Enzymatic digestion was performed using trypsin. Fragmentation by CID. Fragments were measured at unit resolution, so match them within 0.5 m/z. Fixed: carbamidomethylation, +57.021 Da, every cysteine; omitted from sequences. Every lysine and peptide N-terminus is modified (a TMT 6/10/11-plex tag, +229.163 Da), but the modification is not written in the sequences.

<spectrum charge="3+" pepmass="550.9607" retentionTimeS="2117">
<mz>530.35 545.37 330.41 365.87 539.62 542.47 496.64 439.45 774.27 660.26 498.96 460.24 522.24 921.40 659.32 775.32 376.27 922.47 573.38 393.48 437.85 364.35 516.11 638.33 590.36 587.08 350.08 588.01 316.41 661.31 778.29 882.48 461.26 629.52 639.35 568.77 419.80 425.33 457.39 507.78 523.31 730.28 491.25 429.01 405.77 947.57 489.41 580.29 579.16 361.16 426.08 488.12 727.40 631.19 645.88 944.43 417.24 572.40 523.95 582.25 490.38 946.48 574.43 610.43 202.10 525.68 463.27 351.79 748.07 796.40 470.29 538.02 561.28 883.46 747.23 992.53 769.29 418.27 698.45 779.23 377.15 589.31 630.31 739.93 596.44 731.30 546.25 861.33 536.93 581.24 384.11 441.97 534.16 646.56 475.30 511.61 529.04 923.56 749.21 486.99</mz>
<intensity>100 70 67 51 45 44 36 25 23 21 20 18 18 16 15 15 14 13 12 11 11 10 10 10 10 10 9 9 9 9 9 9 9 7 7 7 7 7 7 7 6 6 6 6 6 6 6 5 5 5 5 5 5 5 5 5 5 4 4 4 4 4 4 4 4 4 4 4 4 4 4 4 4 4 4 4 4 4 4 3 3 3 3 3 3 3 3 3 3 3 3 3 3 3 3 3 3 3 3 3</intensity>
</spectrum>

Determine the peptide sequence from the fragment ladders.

Precursor at m/z 550.9607 and 3+, hence neutral mass 1649.860 Da.

y series | from C-terminus | start H2O + H+ (19.018):
y2 361.16: +342.14 = a gap that fits R + W (order open)
y3 460.24: +99.08 = V
y4 573.38: +113.14 = L/I
y5 660.26: +86.88 = S
y6 774.27: +114.01 = N
y7 921.40: +147.13 = F
y8 992.53: +71.13 = A
What remains between the final y ion and the whole peptide (MH+)? 658.34 = an unassigned stretch

b ladder as read from the N-terminus, with a proton (1.007) as the base:
b2 522.24: +521.23 = a gap that fits E + Y, after taking off the terminal +229.16 (order open)
b3 659.32: +137.08 = H

From these steps alone: {521.23}HAFNSLV{342.14}. I and L are not distinguished.

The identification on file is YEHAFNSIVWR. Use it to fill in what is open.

[TMT6plex]-YE weighs 521.269, for the gap of 521.23.
WR weighs 342.180, for the gap of 342.14.
Its calculated mass is 1649.852 Da, and the precursor gives 1649.860.

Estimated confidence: 90%
Labelled peaks: 361.16 = y2, 460.24 = y3, 573.38 = y4, 660.26 = y5, 774.27 = y6, 921.40 = y7, 992.53 = y8, 522.24 = b2, 659.32 = b3, 365.87 = b4 2+, 439.45 = b5 2+, 539.62 = b7 2+, 330.41 = b3 2+ or y5 2+, 496.64 = y8 2+ or b6 2+, 523.31 = b2 iso1, 574.43 = y4 iso1, 661.31 = y5 iso1, 775.32 = y6 iso1